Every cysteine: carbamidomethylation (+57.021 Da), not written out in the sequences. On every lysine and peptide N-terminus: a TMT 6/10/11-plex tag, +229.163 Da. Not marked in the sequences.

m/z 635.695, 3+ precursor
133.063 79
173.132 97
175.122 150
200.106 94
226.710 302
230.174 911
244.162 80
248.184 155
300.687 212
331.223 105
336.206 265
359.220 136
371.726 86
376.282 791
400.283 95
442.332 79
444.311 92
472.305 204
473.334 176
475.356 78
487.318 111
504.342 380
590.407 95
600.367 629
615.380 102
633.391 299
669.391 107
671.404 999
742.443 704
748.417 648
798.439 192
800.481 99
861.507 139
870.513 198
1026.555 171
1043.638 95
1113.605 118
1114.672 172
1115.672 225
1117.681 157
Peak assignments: [(376.282, "y1"), (504.342, "y2"), (633.391, "y3"), (748.417, "y4"), (861.507, "y5"), (359.220, "b1"), (472.305, "b2"), (600.367, "b3"), (671.404, "b4"), (742.443, "b5"), (870.513, "b6"), (487.318, "y2-NH3"), (244.162, "y2-NH3^2"), (615.380, "y3-H2O"), (1026.555, "b8-H2O"), (331.223, "a1"), (444.311, "a2"), (200.106, "internal QA"), (230.174, "intact tag")]
Proposed sequence: ELQAAQSSIDEQK (99%)
Formula: C75[13C]8H139N19[15N]2O29
Theoretical neutral mass: 1904.0257 Da
Intensity explained: 69%
Backbone bonds with an ion: 11 of 12
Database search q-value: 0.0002

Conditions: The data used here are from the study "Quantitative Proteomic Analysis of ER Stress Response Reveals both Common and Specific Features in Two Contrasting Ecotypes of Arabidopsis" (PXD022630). The sample was obtained from Arabidopsis thaliana. Whole 9-day-old seedlings treated 12 h with 5 µg/mL tunicamycin or untreated; urea lysis, TCA precipitation, trypsin digestion, TMT labelling, high-pH reverse-phase fractionation, nanoLC-MS/MS on Q Exactive Plus. Experimental condition: material: whole seedlings. The digesting enzyme was trypsin. Fragmentation method: HCD.